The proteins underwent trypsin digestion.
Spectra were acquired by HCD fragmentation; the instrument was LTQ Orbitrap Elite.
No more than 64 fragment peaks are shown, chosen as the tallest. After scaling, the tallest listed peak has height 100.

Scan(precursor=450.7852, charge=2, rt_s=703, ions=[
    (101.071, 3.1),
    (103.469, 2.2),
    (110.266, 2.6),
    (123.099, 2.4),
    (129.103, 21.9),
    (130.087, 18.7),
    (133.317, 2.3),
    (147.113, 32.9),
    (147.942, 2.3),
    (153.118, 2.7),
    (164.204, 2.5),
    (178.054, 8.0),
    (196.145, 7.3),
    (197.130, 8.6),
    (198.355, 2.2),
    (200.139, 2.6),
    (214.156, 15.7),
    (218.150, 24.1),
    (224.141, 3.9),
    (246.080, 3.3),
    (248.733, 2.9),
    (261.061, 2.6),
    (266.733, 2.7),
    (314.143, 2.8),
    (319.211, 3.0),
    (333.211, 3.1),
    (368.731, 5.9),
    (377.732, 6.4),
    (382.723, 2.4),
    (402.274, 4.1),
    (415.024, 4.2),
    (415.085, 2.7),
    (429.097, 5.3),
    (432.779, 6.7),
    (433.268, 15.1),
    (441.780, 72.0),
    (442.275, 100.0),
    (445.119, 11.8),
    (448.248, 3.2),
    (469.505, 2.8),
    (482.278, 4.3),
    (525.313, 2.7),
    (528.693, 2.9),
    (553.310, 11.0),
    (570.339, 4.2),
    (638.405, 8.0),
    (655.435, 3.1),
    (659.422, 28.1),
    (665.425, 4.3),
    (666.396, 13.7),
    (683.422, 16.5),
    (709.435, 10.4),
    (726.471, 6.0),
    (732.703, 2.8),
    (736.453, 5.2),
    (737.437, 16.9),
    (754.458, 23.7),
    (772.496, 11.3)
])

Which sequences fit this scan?
QLTRALAK
Estimated confidence: 99%
Lower-ranked matches: -

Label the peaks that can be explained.
precursor-NH3++ 442.28
precursor-H2O++ 441.78
y1 147.11
y6 659.42
y2 218.15
b7 754.46
y1-H2O 129.10
y1-NH3 130.09
b7-NH3 737.44
b6 683.42
a2 214.16
b6-NH3 666.40
b5-NH3 553.31
b7++ 377.73
a7 726.47
b7-H2O++ 368.73
b7-H2O 736.45
b4-NH3 482.28
b5 570.34
y4 402.27
b2-H2O 224.14
a1 101.07
a6 655.44
b6-H2O++ 333.21
y2-H2O 200.14

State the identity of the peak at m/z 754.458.
m/z 754.458 is labelled b7, which refers to the first 7 residues (QLTRALA), charge 1+.

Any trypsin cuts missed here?
Missed after R4; count 1.